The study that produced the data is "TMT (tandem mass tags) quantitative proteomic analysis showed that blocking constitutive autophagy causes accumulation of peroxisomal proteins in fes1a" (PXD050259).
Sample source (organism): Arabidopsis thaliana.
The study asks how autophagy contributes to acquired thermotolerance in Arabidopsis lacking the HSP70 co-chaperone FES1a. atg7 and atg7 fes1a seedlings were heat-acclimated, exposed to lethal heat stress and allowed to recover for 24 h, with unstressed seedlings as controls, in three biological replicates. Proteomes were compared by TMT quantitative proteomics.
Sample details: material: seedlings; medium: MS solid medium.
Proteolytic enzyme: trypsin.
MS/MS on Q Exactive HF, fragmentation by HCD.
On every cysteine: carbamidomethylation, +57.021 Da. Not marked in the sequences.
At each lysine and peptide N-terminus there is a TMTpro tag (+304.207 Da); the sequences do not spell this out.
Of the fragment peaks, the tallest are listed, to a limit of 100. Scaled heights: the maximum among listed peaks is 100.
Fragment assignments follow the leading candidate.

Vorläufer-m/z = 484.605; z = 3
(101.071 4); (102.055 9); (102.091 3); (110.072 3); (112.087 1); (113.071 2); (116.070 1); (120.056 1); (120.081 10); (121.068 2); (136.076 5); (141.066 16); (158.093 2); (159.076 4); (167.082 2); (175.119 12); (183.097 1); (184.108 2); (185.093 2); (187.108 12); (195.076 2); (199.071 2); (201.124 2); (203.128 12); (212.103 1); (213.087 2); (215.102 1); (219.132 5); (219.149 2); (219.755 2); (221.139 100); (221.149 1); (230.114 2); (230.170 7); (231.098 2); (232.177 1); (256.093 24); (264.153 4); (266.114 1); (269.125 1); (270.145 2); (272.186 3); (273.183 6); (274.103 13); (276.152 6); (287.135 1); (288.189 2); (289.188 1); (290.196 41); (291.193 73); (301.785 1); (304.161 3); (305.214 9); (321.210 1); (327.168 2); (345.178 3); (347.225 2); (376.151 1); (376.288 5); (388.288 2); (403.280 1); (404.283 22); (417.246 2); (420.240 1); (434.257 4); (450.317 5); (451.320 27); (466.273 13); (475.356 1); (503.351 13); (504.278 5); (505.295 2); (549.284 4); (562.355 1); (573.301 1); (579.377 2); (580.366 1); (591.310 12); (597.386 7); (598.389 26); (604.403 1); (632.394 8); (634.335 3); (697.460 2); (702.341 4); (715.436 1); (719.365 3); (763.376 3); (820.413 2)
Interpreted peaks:
y(1): 175.119
y(2): 304.161
y(3): 417.246
y(4): 504.278
y(5): 591.310
y(6): 719.365
y(7): 820.413
b(1): 404.283
b(2): 503.351
b(3): 632.394
y(1)-NH3: 158.093
y(2)-NH3: 287.135
y(5)-H2O: 573.301
y(6)-NH3: 702.341
b(4)-H2O: 715.436
a(1): 376.288
a(2): 475.356
a(3): 604.403
imm. Q: 101.071
imm. E: 102.055
imm. R-NH3: 112.087
intact tag: 305.214
Peptide call: VVETQSSLER, very strong
Modified residues: only the fixed ones | Calculated monoisotopic mass: 1450.7952 Da | Share of listed intensity explained: 20% | Backbone bonds with an ion: 9 of 9 | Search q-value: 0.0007 | Observed mass: 1450.793 Da